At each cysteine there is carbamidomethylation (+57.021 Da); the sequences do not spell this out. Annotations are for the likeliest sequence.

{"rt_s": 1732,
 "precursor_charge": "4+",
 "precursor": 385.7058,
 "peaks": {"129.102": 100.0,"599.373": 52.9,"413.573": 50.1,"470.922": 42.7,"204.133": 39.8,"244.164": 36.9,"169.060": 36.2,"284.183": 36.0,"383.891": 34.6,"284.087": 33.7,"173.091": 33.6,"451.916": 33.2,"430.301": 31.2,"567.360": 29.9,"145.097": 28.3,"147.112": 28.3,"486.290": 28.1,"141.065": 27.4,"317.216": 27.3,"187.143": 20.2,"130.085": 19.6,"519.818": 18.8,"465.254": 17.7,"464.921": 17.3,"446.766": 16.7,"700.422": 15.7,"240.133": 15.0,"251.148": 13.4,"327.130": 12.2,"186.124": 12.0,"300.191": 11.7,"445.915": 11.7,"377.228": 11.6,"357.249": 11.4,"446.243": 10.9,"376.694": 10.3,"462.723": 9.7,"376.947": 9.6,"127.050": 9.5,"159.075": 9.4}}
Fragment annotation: 129.10: y1-H2O | 130.09: y1-NH3 | 147.11: y1 | 159.08: a2 | 169.06: b2-H2O | 186.12: y2-H2O | 204.13: y2 | 251.15: int. IH | 284.09: b3-H2O | 284.18: y5 2+ | 300.19: y3-NH3 | 317.22: y3 | 413.57: y11 3+ | 430.30: y4 | 446.77: y8-H2O 2+ | 451.92: y12 3+ | 470.92: y13 3+ | 519.82: y9 2+ | 567.36: y5
Interpretation: EGDAEKETIHLLGK [0.99]
Formula: C66H110N18O24
Theoretical neutral mass: 1538.7940 Da
Share of listed intensity explained: 58%
Bond coverage: 9 of 13
Source protein: K Homology domain-containing protein (vgln-1, Q17832)
Position in protein: 749-762
Protein's organism: Caenorhabditis elegans
Neutral mass: 1538.794 Da
Residues whose order the peaks leave open: A4-E5, K6-I9

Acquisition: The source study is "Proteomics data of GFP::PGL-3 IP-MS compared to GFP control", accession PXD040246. Taxon: Caenorhabditis elegans. The sample: material: embryos; treatment: heat stress (26 °C); extract: GFP-Trap immunoprecipitation. Enzyme used for proteolysis: trypsin. Peptides were fragmented with HCD and the spectra were recorded on Orbitrap Exploris 480.